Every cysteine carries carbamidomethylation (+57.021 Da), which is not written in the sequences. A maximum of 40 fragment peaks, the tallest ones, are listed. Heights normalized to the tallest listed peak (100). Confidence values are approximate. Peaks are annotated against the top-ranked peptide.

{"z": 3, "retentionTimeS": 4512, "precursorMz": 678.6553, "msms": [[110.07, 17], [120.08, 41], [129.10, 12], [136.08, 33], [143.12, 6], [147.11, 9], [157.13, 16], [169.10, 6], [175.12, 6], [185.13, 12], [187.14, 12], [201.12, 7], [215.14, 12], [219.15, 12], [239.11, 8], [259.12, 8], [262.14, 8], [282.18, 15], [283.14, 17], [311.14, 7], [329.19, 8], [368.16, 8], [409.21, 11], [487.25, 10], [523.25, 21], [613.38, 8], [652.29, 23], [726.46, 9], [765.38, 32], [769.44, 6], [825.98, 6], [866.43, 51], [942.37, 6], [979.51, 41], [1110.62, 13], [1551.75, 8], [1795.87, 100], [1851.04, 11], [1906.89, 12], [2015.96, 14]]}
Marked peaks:
  866.43 y7
  979.51 y8
  120.08 imm F
  136.08 imm Y
  765.38 y6
  652.29 y5
  523.25 y4
  283.14 a2
  215.14 LT internal
  129.10 y1-H2O
  187.14 LT-CO internal
  409.21 y3
  147.11 y1
  262.14 y2
  368.16 b3
  311.14 b2
  942.37 b9
Sequence: YFGVDGMDGILTLENFDK
Certainty: 99%
Modified residues: none
Molecular formula: C92H136N20O30S
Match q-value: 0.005
Neutral mass: 2032.944 Da
Order taken from the database: Y1-F2, V4-G9

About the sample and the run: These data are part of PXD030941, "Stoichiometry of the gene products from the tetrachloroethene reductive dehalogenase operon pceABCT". The proteins had been digested by trypsin. Acquisition instrument: Orbitrap Exploris 480.